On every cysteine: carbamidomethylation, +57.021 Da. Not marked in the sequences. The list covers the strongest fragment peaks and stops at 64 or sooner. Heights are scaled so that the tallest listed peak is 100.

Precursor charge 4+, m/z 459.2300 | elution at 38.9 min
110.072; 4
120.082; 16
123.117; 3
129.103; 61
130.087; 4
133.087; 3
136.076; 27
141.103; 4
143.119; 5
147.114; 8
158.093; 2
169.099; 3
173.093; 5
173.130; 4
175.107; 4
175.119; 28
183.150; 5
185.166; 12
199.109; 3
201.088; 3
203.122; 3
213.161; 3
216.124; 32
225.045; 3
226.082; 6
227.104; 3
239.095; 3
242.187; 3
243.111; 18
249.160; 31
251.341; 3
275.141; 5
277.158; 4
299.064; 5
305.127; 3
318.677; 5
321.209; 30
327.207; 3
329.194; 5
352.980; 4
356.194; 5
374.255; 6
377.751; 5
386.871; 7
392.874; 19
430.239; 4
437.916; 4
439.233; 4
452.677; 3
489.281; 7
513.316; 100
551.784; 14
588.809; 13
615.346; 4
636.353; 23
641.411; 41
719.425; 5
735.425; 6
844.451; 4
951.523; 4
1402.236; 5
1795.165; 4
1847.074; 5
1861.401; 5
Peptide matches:
1. NQVAMNPQN(+0.98)TVFDAKR	tentative, 50%
2. NQVAMNPQ(+0.98)NTVFDAKR	doubtful, 35%
Same sequence; the site is what is uncertain.
Observed mass: 1832.891 Da
Assigned peaks for the first candidate:
| m/z | ion |
|---|---|
| 175.119 | y1+ |
| 374.255 | y3+ |
| 489.281 | y4+ |
| 636.353 | y5+ |
| 318.677 | y5++ |
| 735.425 | y6+ |
| 588.809 | y10++ |
| 392.874 | y10+++ |
| 243.111 | b2+ |
| 158.093 | y1-NH3+ |
| 226.082 | b2-NH3+ |
| 120.082 | immonium F |

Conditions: The sample is from Homo sapiens. The digesting enzyme was trypsin. Peptide fragmentation: HCD.